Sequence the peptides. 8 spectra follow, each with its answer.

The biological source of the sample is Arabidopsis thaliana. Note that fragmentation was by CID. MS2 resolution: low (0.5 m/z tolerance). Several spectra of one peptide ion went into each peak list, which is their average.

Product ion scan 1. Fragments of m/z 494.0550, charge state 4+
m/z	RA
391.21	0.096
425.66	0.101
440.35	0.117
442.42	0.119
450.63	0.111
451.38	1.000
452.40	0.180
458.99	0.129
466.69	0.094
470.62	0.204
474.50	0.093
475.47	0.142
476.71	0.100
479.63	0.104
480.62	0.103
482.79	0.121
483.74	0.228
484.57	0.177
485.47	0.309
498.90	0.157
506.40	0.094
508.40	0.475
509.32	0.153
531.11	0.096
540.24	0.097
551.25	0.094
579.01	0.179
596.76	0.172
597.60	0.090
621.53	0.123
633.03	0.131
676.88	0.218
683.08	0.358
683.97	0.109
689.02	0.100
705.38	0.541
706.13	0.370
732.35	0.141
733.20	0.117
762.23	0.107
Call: [+304.2054]-K[+304.2054]INDLC[+57.0215]GIK[+304.2054] 0.99
Peak identities: [(391.21, "y4^2"), (451.38, "y1"), (452.40, "y1 13C"), (540.24, "b4^2"), (621.53, "y3"), (676.88, "b6^2"), (705.38, "b7^2"), (762.23, "b8^2")]

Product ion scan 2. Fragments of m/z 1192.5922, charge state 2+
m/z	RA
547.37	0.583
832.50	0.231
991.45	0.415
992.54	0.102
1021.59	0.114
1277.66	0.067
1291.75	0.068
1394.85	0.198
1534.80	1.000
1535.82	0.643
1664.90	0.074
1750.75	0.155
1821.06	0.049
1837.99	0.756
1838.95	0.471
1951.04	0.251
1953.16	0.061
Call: [+304.2054]-ELSSEPFSLVAEEDSGDLR 0.90
Peak identities: [(547.37, "y5 or b2"), (832.50, "b5-H2O"), (991.45, "y9"), (992.54, "y9 13C"), (1277.66, "b9-NH3"), (1534.80, "y14"), (1535.82, "y14 13C"), (1750.75, "y16"), (1837.99, "y17 or b14"), (1951.04, "y18")]

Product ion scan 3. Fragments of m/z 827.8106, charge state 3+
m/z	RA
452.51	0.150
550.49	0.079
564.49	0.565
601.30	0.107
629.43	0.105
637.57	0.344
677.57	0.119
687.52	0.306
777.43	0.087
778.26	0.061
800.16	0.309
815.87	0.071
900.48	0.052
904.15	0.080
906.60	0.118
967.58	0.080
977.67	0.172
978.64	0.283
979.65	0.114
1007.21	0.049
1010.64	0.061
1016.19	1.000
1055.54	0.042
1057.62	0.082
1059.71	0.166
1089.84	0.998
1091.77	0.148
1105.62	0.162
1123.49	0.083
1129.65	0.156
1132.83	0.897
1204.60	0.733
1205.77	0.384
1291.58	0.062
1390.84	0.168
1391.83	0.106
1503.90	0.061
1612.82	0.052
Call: [+304.2054]-NPLNYAQVSVLADDILK[+304.2054] 0.99
Peak identities: [(564.49, "y2"), (629.43, "b3"), (637.57, "b9-H2O^2"), (677.57, "y3"), (906.60, "b5"), (977.67, "b6"), (978.64, "y6"), (979.65, "y6 13C"), (1007.21, "b16-H2O^2"), (1016.19, "b16^2"), (1091.77, "y7"), (1105.62, "b7"), (1204.60, "b8"), (1205.77, "b8 13C"), (1390.84, "b10"), (1391.83, "b10 13C"), (1503.90, "b11")]

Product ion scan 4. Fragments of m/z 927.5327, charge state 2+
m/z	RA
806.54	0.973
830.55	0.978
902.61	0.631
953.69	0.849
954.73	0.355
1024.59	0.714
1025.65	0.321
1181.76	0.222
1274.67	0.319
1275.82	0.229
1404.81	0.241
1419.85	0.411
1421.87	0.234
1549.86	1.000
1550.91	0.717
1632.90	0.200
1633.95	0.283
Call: [+304.2054]-LQQGVAPFEEK[+304.2054] 0.90
Peak identities: [(830.55, "b5"), (953.69, "y5"), (954.73, "y5 13C"), (1024.59, "y6"), (1025.65, "y6 13C"), (1274.67, "b9"), (1275.82, "b9 13C")]

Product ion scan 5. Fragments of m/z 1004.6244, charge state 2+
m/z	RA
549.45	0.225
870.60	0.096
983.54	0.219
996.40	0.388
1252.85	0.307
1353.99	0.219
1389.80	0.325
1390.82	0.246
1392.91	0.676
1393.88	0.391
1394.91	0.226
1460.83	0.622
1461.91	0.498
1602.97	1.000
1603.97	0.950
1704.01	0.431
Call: [+304.2054]-TPLPDVVIIHAPK[+304.2054] 0.90
Peak identities: [(996.40, "precursor-NH3^2"), (1252.85, "b9"), (1389.80, "b10"), (1390.82, "b10 13C"), (1392.91, "y10"), (1393.88, "y10 13C"), (1460.83, "b11"), (1461.91, "b11 13C"), (1602.97, "y12"), (1603.97, "y12 13C")]

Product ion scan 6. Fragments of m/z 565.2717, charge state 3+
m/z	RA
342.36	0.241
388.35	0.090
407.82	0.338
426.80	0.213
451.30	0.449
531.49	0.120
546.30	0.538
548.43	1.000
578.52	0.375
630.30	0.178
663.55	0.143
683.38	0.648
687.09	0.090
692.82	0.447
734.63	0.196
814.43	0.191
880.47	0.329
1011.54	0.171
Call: [+304.2054]-TDETEMHEELR 0.90
Peak identities: [(342.36, "y5^2"), (407.82, "y6^2"), (546.30, "y4"), (630.30, "b8-H2O^2"), (683.38, "y5"), (814.43, "y6"), (880.47, "b5"), (1011.54, "b6")]

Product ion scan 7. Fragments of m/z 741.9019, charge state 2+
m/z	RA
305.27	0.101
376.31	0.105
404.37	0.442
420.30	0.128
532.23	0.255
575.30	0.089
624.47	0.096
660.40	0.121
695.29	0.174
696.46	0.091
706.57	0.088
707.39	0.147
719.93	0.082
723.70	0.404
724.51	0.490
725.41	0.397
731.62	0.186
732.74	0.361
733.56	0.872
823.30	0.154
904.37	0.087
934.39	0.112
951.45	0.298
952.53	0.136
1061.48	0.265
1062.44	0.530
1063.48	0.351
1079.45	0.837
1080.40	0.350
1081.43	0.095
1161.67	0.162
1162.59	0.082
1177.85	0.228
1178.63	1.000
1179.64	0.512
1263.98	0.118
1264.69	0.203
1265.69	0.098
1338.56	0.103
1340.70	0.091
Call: [+304.2054]-VQQQNSTAFR 0.99
Peak identities: [(305.27, "y2-NH3"), (376.31, "a1"), (404.37, "b1"), (532.23, "b2"), (660.40, "b3"), (695.29, "y6"), (696.46, "y6 13C"), (732.74, "precursor-H2O^2"), (823.30, "y7"), (934.39, "y8-NH3"), (951.45, "y8"), (952.53, "y8 13C"), (1061.48, "y9-H2O"), (1079.45, "y9"), (1080.40, "y9 13C"), (1161.67, "b8"), (1162.59, "b8 13C")]

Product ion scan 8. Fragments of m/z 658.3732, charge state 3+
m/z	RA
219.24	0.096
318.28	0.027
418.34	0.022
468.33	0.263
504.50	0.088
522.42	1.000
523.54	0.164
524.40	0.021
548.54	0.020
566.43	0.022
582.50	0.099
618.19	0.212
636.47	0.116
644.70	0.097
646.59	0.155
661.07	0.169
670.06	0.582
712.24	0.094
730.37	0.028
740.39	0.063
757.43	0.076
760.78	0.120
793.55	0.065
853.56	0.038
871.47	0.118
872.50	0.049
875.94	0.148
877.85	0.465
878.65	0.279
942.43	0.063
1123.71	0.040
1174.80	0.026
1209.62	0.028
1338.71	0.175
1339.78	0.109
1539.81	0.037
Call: [+304.2054]-YLPDLTDSELAK[+304.2054] 0.90
Peak identities: [(318.28, "y3^2"), (468.33, "b1"), (504.50, "b6^2"), (522.42, "y2"), (523.54, "y2 13C"), (661.07, "b9-H2O^2"), (670.06, "b9^2"), (793.55, "b4"), (1209.62, "b8"), (1338.71, "b9"), (1339.78, "b9 13C")]